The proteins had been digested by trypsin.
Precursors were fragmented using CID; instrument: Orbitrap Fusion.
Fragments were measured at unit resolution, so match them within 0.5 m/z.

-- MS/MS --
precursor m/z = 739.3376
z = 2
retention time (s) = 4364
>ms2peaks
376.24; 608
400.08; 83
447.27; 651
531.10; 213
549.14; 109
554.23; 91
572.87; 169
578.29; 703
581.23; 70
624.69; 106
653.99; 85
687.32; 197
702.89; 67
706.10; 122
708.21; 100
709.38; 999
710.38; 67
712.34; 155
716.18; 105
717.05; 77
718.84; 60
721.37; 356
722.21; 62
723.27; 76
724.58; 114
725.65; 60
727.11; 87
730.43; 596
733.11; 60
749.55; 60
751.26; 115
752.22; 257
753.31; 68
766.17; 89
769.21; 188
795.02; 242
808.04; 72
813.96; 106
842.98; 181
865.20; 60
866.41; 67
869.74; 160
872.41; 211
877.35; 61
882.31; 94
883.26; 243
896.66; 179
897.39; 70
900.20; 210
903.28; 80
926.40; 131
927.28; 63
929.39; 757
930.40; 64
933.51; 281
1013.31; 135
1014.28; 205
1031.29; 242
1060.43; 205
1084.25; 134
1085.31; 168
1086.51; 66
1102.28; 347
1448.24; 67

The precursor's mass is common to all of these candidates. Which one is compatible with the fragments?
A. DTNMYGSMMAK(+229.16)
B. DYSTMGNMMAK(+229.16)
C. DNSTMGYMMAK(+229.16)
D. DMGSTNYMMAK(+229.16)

Candidate C. Tally of matched b and y ions: 8 for A, 8 for B, 15 for C and 9 for D.

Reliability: firm, 99%
Assigned peaks:
376.24 → y1
400.08 → b4-H2O
447.27 → y2
531.10 → b5-H2O
549.14 → b5
578.29 → y3
581.23 → y8^2+
624.69 → y9^2+
709.38 → y4
710.38 → y4 isotope
730.43 → prec-H2O^2+
751.26 → b7-H2O
752.22 → b7-NH3
753.31 → b7-NH3 isotope
769.21 → b7
872.41 → y5
882.31 → b8-H2O
883.26 → b8-NH3
900.20 → b8
929.39 → y6
930.40 → y6 isotope
1013.31 → b9-H2O
1014.28 → b9-NH3
1031.29 → b9
1060.43 → y7
1084.25 → b10-H2O
1085.31 → b10-NH3
1086.51 → b10-NH3 isotope
1102.28 → b10